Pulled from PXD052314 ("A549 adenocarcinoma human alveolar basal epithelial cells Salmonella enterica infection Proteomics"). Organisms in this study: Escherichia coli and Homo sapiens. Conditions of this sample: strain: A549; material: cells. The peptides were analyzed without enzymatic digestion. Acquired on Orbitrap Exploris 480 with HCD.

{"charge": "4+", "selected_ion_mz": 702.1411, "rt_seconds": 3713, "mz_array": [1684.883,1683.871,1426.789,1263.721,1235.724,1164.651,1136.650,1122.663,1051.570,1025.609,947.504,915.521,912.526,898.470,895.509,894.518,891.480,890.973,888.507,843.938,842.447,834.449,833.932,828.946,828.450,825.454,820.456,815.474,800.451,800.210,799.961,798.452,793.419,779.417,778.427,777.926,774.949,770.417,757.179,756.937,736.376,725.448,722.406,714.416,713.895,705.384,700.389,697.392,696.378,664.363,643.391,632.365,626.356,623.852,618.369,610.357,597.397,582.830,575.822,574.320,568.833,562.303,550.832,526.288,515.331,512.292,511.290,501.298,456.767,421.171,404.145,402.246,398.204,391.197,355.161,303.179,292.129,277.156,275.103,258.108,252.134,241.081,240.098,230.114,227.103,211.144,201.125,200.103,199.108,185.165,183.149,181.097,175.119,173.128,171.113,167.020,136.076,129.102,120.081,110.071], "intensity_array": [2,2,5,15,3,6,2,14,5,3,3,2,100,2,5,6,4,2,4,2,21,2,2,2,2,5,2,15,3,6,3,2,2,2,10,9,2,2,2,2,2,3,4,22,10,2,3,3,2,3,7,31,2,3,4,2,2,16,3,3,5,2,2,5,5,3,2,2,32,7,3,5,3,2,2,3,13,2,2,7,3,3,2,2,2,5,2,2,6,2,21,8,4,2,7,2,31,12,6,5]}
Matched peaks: y8 912.526, y8^2+ 456.767, b10^2+ 632.365, imm. Y 136.076, PI-CO internal 183.149, b13^2+ 842.447, b9^2+ 582.830, y7 815.474, b10 1263.721, y10 1122.663, QY internal 292.129, b11^2+ 713.895, b12^2+ isotope 778.427, b12^2+ 777.926, PT-H2O internal 181.097, QE internal 258.108, YQE internal 421.171, PT-CO internal 171.113, y5 643.391, y8-H2O 894.518, b9 1164.651, PT internal 199.108, y8-NH3 895.509, y4 515.331, b8^2+ 526.288, PI internal 211.144, b11 1426.789, y3 402.246, b8 1051.570, y1 175.119, b7 888.507, b14^2+ isotope 891.480, b10-NH3^2+ 623.852, b6 725.448, a10 1235.724, y2 303.179, y9 1025.609, b9-NH3^2+ 574.320, b16^3+ 664.363, PTAQ internal 398.204, b14^2+ 890.973, PTAQL internal 511.290, b13-NH3^2+ 833.932, AQ internal 200.103, PTAQLV internal 610.357, EP internal 227.103, QE-H2O internal 240.098, YL internal 277.156, QEP internal 355.161, VYQ internal 391.197, b11-NH3^2+ 705.384, y7-NH3 798.452, y11^2+ 626.356, QE-CO internal 230.114
ID: RKLAQQYYLVYQEPIPTAQLVQR (99%)
Error: +0.6 ppm | Explained intensity: 76% | Bonds covered: 16 of 22 | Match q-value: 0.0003 | Protein match: Proteasome subunit alpha type-2 (PSMA2, P25787) | Residues: 91-113 | Species: Homo sapiens | Residues the ladder does not order: R1-Q6, T17-A18